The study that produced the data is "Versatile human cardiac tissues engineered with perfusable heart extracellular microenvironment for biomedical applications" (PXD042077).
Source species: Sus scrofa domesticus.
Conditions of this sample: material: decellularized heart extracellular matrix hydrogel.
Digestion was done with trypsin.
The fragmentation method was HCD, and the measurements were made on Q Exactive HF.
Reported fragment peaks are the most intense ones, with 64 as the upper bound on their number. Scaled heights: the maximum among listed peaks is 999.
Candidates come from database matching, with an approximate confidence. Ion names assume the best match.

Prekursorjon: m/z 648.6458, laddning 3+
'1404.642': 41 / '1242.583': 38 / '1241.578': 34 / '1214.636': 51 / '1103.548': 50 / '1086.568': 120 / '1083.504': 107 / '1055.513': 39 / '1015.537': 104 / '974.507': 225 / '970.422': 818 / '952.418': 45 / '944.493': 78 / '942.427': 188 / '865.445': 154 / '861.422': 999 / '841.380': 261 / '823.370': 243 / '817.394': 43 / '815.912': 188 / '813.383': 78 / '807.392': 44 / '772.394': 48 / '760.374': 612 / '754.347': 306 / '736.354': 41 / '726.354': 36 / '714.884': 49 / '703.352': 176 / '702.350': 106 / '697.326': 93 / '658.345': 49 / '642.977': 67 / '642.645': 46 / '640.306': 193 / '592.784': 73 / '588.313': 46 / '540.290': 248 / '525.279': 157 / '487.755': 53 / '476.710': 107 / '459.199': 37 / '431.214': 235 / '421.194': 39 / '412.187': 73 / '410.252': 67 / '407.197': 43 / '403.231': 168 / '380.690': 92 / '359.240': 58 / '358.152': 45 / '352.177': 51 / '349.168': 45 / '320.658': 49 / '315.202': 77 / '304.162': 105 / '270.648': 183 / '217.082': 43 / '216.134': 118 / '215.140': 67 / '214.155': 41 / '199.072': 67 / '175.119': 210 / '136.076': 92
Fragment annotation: 861.422 is y7, 970.422 is b9, 760.374 is y6, 754.347 is b7, 841.380 is b8, 540.290 is y4, 823.370 is b8-H2O, 431.214 is y7²⁺, 974.507 is y8, 175.119 is y1, 640.306 is b5, 942.427 is a9, 270.648 is y4²⁺, 703.352 is y5, 403.231 is y3, 525.279 is b4, 1083.504 is b10, 476.710 is b9-H2O²⁺, 304.162 is y2, 697.326 is b6, 136.076 is immonium Y, 380.690 is y6²⁺, 813.383 is a8, 412.187 is b8-H2O²⁺, 592.784 is b11²⁺, 642.977 is precursor-H2O³⁺+i, 199.072 is SE-H2O internal, 215.140 is IT internal, 410.252 is b3, 487.755 is y8²⁺, 352.177 is y5²⁺, 1103.548 is y9, 320.658 is b5²⁺, 642.645 is precursor-H2O³⁺, 952.418 is b9-H2O, 358.152 is GYH internal, 349.168 is b6²⁺, 217.082 is SE internal, 1404.642 is b13, 421.194 is b8²⁺, 1055.513 is a10, 1242.583 is b12+i, 459.199 is TGYH internal, 726.354 is a7, 1241.578 is b12
Matches: {"(+57.02)-RPVDDGGSEITGYHVER": "favoured"}